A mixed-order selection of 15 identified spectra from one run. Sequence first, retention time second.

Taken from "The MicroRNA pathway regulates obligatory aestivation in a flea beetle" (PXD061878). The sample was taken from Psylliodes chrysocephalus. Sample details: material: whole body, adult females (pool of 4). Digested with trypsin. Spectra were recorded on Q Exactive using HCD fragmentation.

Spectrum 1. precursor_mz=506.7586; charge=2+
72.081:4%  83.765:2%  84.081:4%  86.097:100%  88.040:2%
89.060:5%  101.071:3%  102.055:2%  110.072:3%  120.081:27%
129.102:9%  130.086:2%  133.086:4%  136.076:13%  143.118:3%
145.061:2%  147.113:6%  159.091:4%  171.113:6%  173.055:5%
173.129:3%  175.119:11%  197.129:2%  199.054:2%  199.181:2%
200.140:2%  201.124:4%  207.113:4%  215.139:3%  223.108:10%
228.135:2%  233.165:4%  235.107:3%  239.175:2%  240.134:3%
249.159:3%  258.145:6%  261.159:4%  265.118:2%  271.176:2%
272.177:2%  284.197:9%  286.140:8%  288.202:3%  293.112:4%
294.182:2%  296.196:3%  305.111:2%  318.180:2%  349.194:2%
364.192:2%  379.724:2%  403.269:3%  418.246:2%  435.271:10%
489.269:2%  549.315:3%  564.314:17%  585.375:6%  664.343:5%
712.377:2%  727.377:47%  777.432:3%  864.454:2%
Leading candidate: DGIYEFLR (0.99)
Annotation: imm(L/I) (86.10), a1 (88.04), imm(E) (102.06), imm(F) (120.08), imm(Y) (136.08), int GI-28 (143.12), a2 (145.06), int GI (171.11), b2 (173.06), y1 (175.12), int FL-28 (233.17), a3 (258.15), int FL (261.16), int YE-28 (265.12), y2-17 (271.18), b3 (286.14), y2 (288.20), int YE (293.11), y5(2+) (364.19), y3-17 (418.25), y3 (435.27), y4 (564.31), y5 (727.38)
RT: 59.1 min

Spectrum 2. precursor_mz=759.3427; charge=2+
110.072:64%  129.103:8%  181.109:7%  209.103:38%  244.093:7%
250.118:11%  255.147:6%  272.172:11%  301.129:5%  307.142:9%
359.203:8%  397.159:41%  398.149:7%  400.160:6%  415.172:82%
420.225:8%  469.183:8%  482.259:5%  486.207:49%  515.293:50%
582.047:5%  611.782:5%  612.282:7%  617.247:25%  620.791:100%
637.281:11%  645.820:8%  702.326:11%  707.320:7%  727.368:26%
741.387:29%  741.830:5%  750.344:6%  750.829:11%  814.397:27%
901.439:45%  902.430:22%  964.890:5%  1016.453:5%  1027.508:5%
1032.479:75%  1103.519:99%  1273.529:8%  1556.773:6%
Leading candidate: NYHAMSSPDGVSPR (0.99)
Annotation: imm(H) (110.07), int HA-28 (181.11), int HA (209.10), a2 (250.12), y2-17 (255.15), y2 (272.17), int YH (301.13), y3 (359.20), b3-18 (397.16), b3-17 (398.15), b3 (415.17), b4-17 (469.18), b4 (486.21), y5 (515.29), y12-18(2+) (611.78), y12-17(2+) (612.28), b5 (617.25), y12(2+) (620.79), y13(2+) (702.33), y7 (727.37), prec-18(2+) (750.34), prec-17(2+) (750.83), y8 (814.40), y9 (901.44), y10 (1032.48), y11 (1103.52)
RT: 18.2 min

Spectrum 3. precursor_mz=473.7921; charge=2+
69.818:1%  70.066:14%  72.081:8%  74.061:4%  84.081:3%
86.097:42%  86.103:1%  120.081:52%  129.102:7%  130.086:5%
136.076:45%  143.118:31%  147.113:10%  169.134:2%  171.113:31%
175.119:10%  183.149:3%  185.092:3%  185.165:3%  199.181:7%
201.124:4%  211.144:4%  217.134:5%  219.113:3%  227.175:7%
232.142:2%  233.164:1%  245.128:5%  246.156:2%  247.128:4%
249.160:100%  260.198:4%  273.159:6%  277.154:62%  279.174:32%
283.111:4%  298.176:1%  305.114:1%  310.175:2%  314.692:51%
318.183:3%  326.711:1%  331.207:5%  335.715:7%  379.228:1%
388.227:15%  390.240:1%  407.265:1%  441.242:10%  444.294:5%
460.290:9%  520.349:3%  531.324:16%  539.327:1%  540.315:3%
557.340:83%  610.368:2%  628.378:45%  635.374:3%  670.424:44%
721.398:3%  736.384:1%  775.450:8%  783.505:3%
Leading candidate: YILPTLAR (0.99)
Annotation: imm(P) (70.07), imm(T) (74.06), imm(L/I) (86.10), imm(Y) (136.08), y1 (175.12), int LP-28 (183.15), int IL-28 (199.18), int LP (211.14), int IL (227.18), y2 (246.16), a2 (249.16), b2 (277.15), y5(2+) (279.17), y6-18(2+) (326.71), y6(2+) (335.72), b3 (390.24), y4 (460.29), y5-18 (539.33), y5-17 (540.32), y5 (557.34), y6 (670.42), y7 (783.51)
RT: 43.4 min

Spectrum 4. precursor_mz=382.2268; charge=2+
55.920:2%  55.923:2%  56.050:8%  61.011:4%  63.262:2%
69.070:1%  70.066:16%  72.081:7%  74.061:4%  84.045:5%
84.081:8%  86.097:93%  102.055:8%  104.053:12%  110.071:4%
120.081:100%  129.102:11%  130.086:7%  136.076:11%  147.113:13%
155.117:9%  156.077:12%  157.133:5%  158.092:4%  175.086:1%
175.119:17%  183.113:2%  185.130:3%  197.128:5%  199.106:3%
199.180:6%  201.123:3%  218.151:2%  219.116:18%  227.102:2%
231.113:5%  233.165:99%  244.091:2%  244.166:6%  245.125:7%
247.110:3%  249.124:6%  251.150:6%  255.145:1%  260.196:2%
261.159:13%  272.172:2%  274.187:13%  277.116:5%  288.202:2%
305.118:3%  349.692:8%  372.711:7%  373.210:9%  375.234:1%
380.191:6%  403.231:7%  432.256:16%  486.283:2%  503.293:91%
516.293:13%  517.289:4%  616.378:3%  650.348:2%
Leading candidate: FIAGISR (0.95)
Annotation: imm(L/I) (86.10), imm(F) (120.08), int IA-28 (157.13), y1-17 (158.09), y1 (175.12), int IS-18 (183.11), int IA (185.13), int IS (201.12), a2 (233.17), y2-17 (245.13), b2 (261.16), y3 (375.23), y4 (432.26), y5 (503.29), y6 (616.38)
RT: 25.1 min

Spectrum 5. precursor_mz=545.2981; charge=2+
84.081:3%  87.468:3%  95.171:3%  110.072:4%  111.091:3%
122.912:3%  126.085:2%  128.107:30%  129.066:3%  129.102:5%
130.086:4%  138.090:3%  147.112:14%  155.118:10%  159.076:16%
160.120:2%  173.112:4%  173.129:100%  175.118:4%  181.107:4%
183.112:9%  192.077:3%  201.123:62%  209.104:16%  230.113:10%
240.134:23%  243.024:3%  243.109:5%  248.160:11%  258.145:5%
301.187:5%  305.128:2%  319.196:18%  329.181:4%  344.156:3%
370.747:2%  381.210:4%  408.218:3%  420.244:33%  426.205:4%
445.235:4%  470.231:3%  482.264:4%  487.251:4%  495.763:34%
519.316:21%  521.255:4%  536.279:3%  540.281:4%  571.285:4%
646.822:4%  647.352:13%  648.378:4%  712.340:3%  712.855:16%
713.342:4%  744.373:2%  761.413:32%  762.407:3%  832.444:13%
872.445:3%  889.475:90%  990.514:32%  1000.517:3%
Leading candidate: VTGANQVTATK (0.99)
Annotation: imm(K-17) (84.08), int GA (129.07), y1-18 (129.10), y1-17 (130.09), y1 (147.11), int TG (159.08), a2 (173.13), b2-18 (183.11), b2 (201.12), int TGA (230.11), b3-18 (240.13), int NQ (243.11), y2 (248.16), b3 (258.15), y3-18 (301.19), y3 (319.20), b4 (329.18), int TGAN (344.16), y7(2+) (381.21), y8-17(2+) (408.22), y4 (420.24), b5-17 (426.21), y9(2+) (445.24), y10-17(2+) (487.25), y10(2+) (495.76), y5 (519.32), b6 (571.29), y7 (761.41), y8 (832.44), y9-17 (872.45), y9 (889.48), y10 (990.51)
RT: 14.6 min

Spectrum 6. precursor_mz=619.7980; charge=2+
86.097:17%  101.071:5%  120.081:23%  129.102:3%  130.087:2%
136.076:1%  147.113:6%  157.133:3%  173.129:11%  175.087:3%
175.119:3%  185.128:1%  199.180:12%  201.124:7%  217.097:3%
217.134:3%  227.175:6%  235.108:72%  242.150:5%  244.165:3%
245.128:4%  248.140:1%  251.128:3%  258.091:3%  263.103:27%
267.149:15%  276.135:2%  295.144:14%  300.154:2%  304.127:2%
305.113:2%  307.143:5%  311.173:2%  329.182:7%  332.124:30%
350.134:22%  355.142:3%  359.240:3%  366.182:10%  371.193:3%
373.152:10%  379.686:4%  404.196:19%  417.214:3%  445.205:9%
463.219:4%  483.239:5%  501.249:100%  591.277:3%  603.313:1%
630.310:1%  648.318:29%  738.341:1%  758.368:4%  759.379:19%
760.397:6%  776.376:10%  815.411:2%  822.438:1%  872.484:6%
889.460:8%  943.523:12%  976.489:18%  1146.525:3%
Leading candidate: DFSLQFPPC(+57.02)K (0.99)
Annotation: imm(L/I) (86.10), imm(Q) (101.07), imm(F) (120.08), y1-18 (129.10), y1-17 (130.09), y1 (147.11), int SL-28 (173.13), int SL (201.12), int FP-28 (217.13), a2 (235.11), int LQ (242.15), int FP (245.13), int QF-28 (248.14), int PC(+57.02) (258.09), b2 (263.10), int QF (276.14), y2 (307.14), int SLQ-18 (311.17), int SLQ (329.18), b3-18 (332.12), b3 (350.13), int PPC(+57.02) (355.14), y3 (404.20), b4-18 (445.21), b4 (463.22), y4-18 (483.24), y4 (501.25), b5 (591.28), y5 (648.32), b6 (738.34), y6 (776.38), y7 (889.46), y8 (976.49)
RT: 59.3 min

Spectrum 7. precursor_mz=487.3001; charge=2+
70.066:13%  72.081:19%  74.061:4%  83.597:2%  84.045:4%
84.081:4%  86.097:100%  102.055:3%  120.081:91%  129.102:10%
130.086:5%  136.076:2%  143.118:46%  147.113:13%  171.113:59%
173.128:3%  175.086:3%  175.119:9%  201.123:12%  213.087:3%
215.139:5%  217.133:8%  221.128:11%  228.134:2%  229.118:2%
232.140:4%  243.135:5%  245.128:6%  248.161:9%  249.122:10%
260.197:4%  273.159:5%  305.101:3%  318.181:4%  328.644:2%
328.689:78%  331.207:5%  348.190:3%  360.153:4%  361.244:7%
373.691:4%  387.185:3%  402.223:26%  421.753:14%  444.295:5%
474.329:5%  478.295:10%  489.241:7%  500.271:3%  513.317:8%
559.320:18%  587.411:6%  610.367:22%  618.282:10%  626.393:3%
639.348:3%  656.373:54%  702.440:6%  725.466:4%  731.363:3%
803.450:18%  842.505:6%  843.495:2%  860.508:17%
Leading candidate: LGTDLLLTK (0.99)
Annotation: imm(T) (74.06), imm(K-17) (84.08), imm(L/I) (86.10), y1-18 (129.10), y1-17 (130.09), a2 (143.12), y1 (147.11), b2 (171.11), y2 (248.16), y3 (361.24), b4 (387.19), y8-18(2+) (421.75), y4 (474.33), prec-18(2+) (478.30), b5 (500.27), y5 (587.41), y6 (702.44), y8-18 (842.51), y8 (860.51)
RT: 43.1 min

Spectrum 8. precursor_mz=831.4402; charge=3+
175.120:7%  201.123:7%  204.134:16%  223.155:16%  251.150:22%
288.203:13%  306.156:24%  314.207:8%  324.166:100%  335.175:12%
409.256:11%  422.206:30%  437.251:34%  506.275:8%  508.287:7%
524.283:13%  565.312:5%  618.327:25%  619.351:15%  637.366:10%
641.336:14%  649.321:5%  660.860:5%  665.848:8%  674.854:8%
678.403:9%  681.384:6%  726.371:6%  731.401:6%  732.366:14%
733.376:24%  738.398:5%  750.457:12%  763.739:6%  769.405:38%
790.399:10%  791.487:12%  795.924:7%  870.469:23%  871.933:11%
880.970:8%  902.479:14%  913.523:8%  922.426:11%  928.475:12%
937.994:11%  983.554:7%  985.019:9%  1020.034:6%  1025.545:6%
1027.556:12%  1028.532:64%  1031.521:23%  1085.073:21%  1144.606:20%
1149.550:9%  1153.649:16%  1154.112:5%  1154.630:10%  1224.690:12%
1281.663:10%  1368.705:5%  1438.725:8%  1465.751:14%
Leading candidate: SVHISLLYNPSHLEAVNPVSMGK (0.99)
Annotation: int IS (201.12), y2 (204.13), int HI-28 (223.16), int HI (251.15), b3-18 (306.16), int ISL (314.21), b3 (324.17), y3 (335.18), a4 (409.26), y4 (422.21), b4 (437.25), b5-18 (506.28), b5 (524.28), y6 (618.33), b6-18 (619.35), b6 (637.37), y12(2+) (641.34), b12-18(2+) (665.85), b12(2+) (674.85), b13(2+) (731.40), y7 (732.37), y14(2+) (733.38), b7 (750.46), y21(3+) (769.41), y15(2+) (790.40), b14(2+) (795.92), y16(2+) (871.93), b16(2+) (880.97), y9 (902.48), b8 (913.52), y17(2+) (928.48), b17(2+) (937.99), y18(2+) (985.02), b9 (1027.56), y19(2+) (1028.53), y10 (1031.52), y20(2+) (1085.07), y11 (1144.61), y12 (1281.66), y13 (1368.71), y14 (1465.75)
RT: 53.1 min

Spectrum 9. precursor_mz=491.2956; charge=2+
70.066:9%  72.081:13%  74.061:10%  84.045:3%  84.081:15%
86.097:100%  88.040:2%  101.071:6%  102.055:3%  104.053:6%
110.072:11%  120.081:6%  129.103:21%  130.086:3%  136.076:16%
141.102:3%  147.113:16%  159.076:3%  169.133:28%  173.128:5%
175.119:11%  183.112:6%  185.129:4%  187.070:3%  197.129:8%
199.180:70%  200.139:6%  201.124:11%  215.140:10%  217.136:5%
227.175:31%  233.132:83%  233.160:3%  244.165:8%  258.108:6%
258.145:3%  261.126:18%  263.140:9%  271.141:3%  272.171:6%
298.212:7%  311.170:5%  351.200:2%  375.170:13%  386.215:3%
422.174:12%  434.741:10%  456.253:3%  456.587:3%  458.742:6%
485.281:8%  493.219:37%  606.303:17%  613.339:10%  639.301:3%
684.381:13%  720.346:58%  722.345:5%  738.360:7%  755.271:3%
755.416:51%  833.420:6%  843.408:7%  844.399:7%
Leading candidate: IIAAQVNPR (0.99)
Annotation: imm(P) (70.07), imm(V) (72.08), imm(Q-17) (84.05), imm(L/I) (86.10), imm(Q) (101.07), y1 (175.12), a2 (199.18), b2 (227.18), int AAQ (271.14), y2 (272.17), b3 (298.21), int VNP (311.17), y3 (386.22), y4 (485.28), y5 (613.34), y6 (684.38), y7 (755.42)
RT: 20.4 min

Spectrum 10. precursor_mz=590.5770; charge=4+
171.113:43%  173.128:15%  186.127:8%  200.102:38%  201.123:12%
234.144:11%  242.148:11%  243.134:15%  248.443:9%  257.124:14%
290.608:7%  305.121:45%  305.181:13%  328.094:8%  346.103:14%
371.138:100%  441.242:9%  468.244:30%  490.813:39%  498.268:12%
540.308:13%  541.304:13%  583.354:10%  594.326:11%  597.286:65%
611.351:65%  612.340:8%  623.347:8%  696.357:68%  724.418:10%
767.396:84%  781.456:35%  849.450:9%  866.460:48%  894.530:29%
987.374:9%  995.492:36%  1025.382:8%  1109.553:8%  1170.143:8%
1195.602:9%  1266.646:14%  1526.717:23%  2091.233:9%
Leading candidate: IGIAGQALGIAQASLEVAVEYASK (0.99)
Annotation: b2 (171.11), int SL-28 (173.13), int QA (200.10), int SL (201.12), y2 (234.14), int GIA (242.15), int LE (243.13), int AGQ (257.12), y3 (305.18), y4 (468.24), b6 (540.31), a7 (583.35), b7-17 (594.33), y5 (597.29), b7 (611.35), y6 (696.36), y7 (767.40), b9 (781.46), y8 (866.46), b10 (894.53), y9 (995.49), y11 (1195.60), y12 (1266.65)
RT: 88.4 min

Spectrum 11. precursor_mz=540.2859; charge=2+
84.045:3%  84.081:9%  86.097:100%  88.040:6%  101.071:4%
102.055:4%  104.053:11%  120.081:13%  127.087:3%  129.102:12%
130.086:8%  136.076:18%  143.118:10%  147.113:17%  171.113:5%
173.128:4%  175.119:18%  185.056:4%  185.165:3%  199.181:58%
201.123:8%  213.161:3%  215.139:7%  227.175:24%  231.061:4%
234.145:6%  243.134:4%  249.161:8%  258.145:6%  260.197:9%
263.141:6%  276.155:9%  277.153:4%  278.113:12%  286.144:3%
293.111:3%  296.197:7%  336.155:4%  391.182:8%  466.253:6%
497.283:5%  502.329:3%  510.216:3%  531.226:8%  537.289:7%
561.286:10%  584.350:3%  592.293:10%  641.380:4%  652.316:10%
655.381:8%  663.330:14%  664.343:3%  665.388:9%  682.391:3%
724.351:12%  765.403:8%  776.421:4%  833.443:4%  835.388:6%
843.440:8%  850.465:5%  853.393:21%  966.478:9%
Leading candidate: LLEYGLDEK (0.99)
Annotation: imm(E-18) (84.05), imm(K-17) (84.08), imm(L/I) (86.10), imm(D) (88.04), imm(E) (102.06), y1-18 (129.10), y1-17 (130.09), imm(Y) (136.08), int GL-28 (143.12), y1 (147.11), int GL (171.11), a2 (199.18), int LE-28 (215.14), b2 (227.18), int LE (243.13), y2-18 (258.15), y2 (276.16), int EY (293.11), y3 (391.18), y5 (561.29), y6 (724.35), y7-18 (835.39), y7 (853.39), y8 (966.48)
RT: 33.9 min

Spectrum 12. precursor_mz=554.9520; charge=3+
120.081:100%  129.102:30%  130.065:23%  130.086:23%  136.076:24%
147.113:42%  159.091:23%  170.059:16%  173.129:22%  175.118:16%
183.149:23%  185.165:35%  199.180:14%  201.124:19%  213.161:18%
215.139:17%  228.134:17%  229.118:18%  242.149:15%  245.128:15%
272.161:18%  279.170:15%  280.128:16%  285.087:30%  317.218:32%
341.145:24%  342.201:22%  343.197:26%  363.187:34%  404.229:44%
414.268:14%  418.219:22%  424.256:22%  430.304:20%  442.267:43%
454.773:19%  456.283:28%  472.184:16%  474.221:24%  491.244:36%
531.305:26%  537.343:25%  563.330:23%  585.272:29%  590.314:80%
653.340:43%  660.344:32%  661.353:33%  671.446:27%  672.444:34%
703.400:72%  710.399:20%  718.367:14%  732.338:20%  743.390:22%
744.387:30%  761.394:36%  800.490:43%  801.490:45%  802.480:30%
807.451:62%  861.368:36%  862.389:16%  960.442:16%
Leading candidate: LPNEMFEVLVQSEK (0.98)
Annotation: imm(F) (120.08), y1-18 (129.10), y1-17 (130.09), y1 (147.11), a2 (183.15), int PNE (341.15), int EVL (342.20), y6-18(2+) (343.20), y3 (363.19), int PNEM (472.18), y4-17 (474.22), y4 (491.24), b5 (585.27), y5 (590.31), y6 (703.40), b6 (732.34), y7 (802.48), b7 (861.37), b8 (960.44)
RT: 67.0 min

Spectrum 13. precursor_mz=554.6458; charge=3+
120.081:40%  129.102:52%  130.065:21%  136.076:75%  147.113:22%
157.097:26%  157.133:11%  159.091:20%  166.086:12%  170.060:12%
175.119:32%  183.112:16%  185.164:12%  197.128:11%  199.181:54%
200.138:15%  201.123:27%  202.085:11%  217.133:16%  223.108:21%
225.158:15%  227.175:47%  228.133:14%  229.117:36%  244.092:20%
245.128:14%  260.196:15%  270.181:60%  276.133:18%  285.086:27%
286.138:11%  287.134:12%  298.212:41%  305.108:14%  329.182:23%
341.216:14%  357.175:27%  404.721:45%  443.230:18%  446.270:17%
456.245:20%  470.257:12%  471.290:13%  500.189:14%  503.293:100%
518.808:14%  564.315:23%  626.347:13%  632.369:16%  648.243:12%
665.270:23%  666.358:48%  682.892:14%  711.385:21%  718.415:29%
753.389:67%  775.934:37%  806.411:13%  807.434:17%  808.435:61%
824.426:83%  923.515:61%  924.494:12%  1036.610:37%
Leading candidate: GVLIAGDLVASYGSLAR (0.99)
Annotation: a2 (129.10), imm(Y) (136.08), b2 (157.10), y1 (175.12), int AGD (244.09), b3 (270.18), int GDL (286.14), int LIA (298.21), int GSLA (329.18), int IAGD (357.18), y4 (446.27), y5 (503.29), b7 (626.35), y6 (666.36), y7 (753.39), y8-18 (806.41), y8 (824.43)
RT: 69.4 min

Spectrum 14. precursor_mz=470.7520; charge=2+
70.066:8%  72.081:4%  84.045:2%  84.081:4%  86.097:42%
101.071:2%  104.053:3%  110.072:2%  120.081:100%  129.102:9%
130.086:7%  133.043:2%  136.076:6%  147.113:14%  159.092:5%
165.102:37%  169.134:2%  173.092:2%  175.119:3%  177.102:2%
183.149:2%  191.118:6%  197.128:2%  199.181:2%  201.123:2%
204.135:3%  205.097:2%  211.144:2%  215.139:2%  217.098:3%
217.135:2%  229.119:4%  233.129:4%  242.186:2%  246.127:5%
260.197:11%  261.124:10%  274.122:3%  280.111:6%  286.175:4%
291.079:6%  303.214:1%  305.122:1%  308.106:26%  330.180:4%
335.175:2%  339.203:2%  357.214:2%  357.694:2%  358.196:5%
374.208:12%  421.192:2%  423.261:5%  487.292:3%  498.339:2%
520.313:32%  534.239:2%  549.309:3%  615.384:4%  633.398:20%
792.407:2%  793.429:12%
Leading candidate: FC(+57.02)LPYLK (0.99)
Annotation: imm(P) (70.07), imm(K-17) (84.08), imm(L/I) (86.10), imm(F) (120.08), y1-18 (129.10), y1-17 (130.09), imm(C(cam)) (133.04), imm(Y) (136.08), y1 (147.11), int LP-28 (183.15), int LP (211.14), int PY-28 (233.13), y2-18 (242.19), int C(+57.02)L-28 (246.13), y2 (260.20), int PY (261.12), int C(+57.02)L (274.12), a2 (280.11), b2 (308.11), int LPY (374.21), b3 (421.19), y3 (423.26), int LPYL (487.29), y4 (520.31), int C(+57.02)LPY (534.24), y5 (633.40), y6 (793.43)
RT: 50.3 min

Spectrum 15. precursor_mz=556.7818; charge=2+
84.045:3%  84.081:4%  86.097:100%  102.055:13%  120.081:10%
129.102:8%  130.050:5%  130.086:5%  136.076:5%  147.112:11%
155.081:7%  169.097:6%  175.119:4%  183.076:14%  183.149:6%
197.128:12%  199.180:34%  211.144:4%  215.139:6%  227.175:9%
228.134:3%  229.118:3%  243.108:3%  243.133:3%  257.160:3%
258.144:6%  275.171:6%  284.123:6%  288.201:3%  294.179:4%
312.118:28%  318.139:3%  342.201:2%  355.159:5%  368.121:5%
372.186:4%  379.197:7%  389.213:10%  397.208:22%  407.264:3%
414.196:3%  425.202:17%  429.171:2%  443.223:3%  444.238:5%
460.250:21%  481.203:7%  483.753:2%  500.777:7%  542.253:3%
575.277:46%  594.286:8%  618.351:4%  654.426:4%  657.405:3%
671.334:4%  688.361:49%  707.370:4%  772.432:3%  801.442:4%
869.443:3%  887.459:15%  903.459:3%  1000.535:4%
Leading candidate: (-17.03)-QAEILDANQK (0.99)
Annotation: a1 (84.05), imm(K-17) (84.08), imm(L/I) (86.10), imm(E) (102.06), y1-18 (129.10), y1-17 (130.09), y1 (147.11), a2 (155.08), b2 (183.08), int EI-28 (215.14), int LD (229.12), int NQ (243.11), int EI (243.13), y2-18 (257.16), y2-17 (258.14), y2 (275.17), a3 (284.12), b3 (312.12), y3-17 (372.19), y3 (389.21), a4 (397.21), int LDAN (414.20), b4 (425.20), int DANQ (429.17), y4-17 (443.22), y4 (460.25), y5 (575.28), y6-17 (671.33), y6 (688.36), y7 (801.44)
Looks chimeric with: LIDDHILFK, 2+, precursor 557.32. Ions: b2 (227.18), y2 (294.18), b3 (342.20), y3 (407.26), b5 (594.29), y5 (657.41), b6 (707.37), y6 (772.43), y7 (887.46)
RT: 40.9 min